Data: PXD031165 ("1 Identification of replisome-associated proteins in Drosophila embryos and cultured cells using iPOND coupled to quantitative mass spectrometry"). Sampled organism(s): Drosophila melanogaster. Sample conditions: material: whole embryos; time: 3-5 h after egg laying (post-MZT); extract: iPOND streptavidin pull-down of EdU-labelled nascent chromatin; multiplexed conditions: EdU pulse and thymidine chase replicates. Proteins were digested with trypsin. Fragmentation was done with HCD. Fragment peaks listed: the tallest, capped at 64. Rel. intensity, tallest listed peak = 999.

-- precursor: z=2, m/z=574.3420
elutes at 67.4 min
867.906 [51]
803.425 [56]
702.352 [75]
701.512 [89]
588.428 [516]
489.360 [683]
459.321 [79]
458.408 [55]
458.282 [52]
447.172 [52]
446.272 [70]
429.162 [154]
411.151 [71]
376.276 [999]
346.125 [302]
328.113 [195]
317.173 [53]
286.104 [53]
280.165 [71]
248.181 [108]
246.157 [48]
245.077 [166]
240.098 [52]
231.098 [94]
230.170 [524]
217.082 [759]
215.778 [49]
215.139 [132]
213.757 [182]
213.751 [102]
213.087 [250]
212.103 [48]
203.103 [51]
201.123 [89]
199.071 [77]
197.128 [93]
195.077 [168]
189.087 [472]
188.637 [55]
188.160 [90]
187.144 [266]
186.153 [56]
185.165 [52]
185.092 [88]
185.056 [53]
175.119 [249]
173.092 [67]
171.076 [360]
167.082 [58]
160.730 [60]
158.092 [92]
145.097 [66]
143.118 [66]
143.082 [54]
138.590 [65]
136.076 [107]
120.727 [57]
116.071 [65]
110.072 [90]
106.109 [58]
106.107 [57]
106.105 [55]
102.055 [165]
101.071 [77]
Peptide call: TDETIVLK(+229.16)
Confidence: very strong, 99%
Modifications: a TMT 6/10/11-plex tag on K8; Chemical formula: C48[13C]4H91N10[15N]O17; Theoretical neutral mass: 1146.6699 Da; Matched intensity: 62%; Bonds covered: 6 of 7; From protein: GH01043p (Dmel\CG8064, Q9VE98); Species: Drosophila melanogaster; Measured neutral mass: 1146.669 Da; Order taken from the database: T1-D2
Fragment annotation:
- Imm-E, 102.055
- int. TI-CO, 187.144
- a2, 189.087
- int. TI-H2O, 197.128
- b2-H2O, 199.071
- int. ET-CO, 203.103
- int. ET-H2O, 213.087
- int. TI, 215.139
- b2, 217.082
- intact tag, 230.170
- int. ET, 231.098
- int. DE, 245.077
- b3-H2O, 328.113
- b3, 346.125
- y1, 376.276
- b4-H2O, 429.162
- b4, 447.172
- y2, 489.360
- y3, 588.428
- y4, 701.512